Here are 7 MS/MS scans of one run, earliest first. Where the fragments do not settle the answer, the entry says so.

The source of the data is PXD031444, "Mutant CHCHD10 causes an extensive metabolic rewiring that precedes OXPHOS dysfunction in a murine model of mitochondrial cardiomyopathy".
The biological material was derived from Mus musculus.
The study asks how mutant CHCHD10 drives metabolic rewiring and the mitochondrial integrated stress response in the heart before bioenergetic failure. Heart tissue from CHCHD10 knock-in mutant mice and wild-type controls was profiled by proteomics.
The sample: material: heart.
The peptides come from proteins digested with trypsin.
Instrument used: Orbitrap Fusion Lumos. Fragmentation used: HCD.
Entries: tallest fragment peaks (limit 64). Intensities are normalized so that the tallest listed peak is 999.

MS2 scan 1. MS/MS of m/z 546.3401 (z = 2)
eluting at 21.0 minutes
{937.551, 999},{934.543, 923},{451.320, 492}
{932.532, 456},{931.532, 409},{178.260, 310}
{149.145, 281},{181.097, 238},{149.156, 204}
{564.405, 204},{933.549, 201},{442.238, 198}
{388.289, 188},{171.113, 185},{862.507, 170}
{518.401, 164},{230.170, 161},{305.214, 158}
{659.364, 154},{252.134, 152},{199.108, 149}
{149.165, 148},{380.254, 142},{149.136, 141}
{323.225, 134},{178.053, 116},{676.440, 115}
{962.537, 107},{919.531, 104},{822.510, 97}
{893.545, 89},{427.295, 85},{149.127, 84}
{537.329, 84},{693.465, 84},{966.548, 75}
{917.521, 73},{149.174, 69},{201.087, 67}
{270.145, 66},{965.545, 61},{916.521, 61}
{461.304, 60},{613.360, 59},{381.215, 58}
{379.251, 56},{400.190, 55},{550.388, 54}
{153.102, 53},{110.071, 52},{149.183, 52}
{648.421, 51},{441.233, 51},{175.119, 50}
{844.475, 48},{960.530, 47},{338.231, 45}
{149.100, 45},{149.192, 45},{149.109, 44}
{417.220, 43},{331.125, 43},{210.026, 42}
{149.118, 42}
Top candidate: no confident match

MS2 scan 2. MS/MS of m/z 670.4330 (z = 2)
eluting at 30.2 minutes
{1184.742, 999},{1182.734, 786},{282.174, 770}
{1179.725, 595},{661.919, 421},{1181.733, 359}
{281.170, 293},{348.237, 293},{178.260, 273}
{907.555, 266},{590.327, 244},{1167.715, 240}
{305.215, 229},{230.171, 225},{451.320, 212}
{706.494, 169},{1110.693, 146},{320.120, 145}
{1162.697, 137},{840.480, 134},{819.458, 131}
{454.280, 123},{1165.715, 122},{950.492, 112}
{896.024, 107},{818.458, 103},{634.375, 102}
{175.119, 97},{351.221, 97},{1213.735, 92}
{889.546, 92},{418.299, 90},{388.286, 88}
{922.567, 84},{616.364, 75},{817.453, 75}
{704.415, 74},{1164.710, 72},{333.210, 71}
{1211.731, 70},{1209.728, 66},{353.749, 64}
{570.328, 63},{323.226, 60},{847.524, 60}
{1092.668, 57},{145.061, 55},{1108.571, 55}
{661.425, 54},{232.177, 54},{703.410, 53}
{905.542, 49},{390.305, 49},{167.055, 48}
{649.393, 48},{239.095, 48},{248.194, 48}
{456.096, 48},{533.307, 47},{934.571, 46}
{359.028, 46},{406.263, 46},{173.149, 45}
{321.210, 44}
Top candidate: no reliable match

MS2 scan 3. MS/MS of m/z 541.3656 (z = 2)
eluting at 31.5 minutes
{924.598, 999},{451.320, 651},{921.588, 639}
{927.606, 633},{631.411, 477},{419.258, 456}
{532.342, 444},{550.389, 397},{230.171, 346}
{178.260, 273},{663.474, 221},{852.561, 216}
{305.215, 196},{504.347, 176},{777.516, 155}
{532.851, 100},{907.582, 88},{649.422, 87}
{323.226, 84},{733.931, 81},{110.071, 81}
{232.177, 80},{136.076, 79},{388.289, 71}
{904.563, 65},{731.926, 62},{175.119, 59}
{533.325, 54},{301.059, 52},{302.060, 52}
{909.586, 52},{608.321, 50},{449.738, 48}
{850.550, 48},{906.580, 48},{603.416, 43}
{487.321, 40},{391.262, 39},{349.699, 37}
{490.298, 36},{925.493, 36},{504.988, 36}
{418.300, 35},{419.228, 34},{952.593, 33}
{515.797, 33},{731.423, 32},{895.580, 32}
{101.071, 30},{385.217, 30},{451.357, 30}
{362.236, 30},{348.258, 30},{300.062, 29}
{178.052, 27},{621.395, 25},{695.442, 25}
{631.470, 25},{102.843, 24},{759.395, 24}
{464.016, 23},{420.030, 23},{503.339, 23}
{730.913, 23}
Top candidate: no peptide assigned

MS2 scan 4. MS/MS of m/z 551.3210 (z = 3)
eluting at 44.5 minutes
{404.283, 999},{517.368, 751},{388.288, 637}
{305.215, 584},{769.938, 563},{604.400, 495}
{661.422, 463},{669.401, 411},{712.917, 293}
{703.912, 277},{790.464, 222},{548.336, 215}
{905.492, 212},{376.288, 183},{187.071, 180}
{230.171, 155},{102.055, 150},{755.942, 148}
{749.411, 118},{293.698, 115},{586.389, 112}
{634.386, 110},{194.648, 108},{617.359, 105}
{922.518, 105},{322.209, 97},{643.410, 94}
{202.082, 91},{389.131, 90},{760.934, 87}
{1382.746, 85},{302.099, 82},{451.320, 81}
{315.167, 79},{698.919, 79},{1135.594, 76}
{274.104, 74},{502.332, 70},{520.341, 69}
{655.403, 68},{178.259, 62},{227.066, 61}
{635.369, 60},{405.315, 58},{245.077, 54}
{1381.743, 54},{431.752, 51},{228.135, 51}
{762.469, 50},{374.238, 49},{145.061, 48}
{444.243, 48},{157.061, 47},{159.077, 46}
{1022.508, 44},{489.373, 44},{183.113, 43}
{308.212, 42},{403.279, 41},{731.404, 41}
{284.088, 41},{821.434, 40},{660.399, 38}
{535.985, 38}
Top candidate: no reliable match

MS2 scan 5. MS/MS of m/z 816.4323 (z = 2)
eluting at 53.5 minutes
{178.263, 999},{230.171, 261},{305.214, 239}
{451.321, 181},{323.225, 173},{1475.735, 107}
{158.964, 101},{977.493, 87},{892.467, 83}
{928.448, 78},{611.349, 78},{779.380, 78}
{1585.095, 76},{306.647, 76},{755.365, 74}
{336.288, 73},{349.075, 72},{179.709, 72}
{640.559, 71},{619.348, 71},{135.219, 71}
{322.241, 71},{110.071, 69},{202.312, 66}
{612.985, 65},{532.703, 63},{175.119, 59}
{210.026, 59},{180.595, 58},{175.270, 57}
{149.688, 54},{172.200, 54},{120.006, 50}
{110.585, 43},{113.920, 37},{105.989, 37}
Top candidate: (tmtpro)-WQC(cam)IEC(cam)K(tmtpro)
Confidence: more likely than not, 75%
Alternatives: none
Peak labels:
- 451.321: y1
- 611.349: y2
- 619.348: b2
- 779.380: b3
- 892.467: b4
- 305.214: whole tag

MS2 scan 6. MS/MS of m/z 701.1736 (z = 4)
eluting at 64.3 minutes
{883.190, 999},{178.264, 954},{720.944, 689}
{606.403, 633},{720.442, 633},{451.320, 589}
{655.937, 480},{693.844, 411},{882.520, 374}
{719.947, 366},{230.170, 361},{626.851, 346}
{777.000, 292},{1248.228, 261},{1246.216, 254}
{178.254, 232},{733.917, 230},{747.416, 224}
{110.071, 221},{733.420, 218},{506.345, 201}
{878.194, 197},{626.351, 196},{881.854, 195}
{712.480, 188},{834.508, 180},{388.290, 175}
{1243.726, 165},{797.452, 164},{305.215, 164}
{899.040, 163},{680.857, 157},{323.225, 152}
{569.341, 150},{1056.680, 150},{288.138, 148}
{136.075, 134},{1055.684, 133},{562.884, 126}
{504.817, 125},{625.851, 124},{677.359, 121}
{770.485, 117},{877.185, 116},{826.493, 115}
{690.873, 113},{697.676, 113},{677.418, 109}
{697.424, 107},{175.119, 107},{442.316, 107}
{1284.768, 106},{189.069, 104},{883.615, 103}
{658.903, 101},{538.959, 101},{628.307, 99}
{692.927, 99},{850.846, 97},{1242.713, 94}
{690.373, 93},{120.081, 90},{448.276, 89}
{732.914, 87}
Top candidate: unassigned

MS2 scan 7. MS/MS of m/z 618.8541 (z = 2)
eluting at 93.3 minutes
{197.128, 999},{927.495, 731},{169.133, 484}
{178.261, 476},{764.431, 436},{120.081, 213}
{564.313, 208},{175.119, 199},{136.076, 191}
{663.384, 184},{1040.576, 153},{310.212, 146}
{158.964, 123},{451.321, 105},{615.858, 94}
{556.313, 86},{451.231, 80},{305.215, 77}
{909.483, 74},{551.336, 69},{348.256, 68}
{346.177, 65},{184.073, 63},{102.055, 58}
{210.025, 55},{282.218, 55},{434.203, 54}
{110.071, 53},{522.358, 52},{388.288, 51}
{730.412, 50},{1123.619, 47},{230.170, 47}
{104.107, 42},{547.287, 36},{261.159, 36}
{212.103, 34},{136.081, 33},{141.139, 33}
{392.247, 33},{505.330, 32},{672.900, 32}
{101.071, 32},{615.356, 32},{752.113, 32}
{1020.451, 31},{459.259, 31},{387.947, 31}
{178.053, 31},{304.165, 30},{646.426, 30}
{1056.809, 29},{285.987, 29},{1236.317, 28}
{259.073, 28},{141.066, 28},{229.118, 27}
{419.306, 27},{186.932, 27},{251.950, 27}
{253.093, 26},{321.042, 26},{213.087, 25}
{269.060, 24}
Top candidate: unknown